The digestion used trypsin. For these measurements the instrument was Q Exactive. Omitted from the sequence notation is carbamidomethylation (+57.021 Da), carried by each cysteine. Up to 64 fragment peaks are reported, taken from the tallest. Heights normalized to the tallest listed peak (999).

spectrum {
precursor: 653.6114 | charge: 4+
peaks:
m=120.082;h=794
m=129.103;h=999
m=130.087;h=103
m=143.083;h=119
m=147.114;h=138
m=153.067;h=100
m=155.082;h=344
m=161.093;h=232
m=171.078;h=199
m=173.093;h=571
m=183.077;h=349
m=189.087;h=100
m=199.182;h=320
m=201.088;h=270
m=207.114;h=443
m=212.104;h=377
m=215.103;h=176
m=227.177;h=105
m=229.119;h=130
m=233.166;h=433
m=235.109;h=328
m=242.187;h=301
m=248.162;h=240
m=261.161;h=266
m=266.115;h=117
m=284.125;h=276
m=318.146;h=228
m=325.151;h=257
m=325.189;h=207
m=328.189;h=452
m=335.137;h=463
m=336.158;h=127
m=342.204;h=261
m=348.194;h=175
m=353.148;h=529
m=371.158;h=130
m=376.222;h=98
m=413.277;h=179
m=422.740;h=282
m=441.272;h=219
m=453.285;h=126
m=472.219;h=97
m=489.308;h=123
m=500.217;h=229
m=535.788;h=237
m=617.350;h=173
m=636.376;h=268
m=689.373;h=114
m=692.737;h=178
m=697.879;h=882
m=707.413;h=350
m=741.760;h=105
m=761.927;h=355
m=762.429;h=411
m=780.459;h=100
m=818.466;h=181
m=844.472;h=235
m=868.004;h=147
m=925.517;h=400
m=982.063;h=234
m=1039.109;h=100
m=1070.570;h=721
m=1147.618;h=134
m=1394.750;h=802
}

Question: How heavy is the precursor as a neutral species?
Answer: Neutral mass: 2610.416 Da; formula: (m/z − 1.00728) × 4.

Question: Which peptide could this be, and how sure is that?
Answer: {"EATSFLLDVLKPNLPEHAFLQTK": "99%"}

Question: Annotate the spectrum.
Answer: 147.114 (y1); 248.162 (y2); 376.222 (y3); 489.308 (y4); 636.376 (y5); 707.413 (y6); 844.472 (y7); 422.740 (y7²⁺); 1070.570 (y9); 535.788 (y9²⁺); 1394.750 (y12); 697.879 (y12²⁺); 761.927 (y13²⁺); 818.466 (y14²⁺); 868.004 (y15²⁺); 925.517 (y16²⁺); 617.350 (y16³⁺); 982.063 (y17²⁺); 692.737 (y18³⁺); 741.760 (y19³⁺); 201.088 (b2); 129.103 (y1-H2O); 130.087 (y1-NH3); 183.077 (b2-H2O); 284.125 (b3-H2O); 371.158 (b4-H2O); 762.429 (b14-H2O²⁺); 173.093 (a2); 161.093 (internal TS-CO); 171.078 (internal TS-H2O); 189.087 (internal TS); 199.182 (internal LL-CO); 207.114 (internal SF-CO); 212.104 (internal PN); 215.103 (internal DV); 227.177 (internal LL); 229.119 (internal LD); 233.166 (internal FL-CO); 235.109 (internal SF); 242.187 (internal LK); 261.161 (internal FL); 318.146 (internal TSF-H2O); 325.189 (internal PNL); 328.189 (internal LDV); 336.158 (internal TSF); 342.204 (internal LLD); 348.194 (internal SFL); 441.272 (internal LLDV); 453.285 (internal LKPN); 120.082 (immonium F)

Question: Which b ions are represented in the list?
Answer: b2.

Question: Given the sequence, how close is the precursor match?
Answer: A theoretical m/z of 653.6087 puts the error at +4.1 ppm.

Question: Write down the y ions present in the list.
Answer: y1, y2, y3, y4, y5, y6, y7, y9, y12, y13, y14, y15, y16, y17, y18 and y19.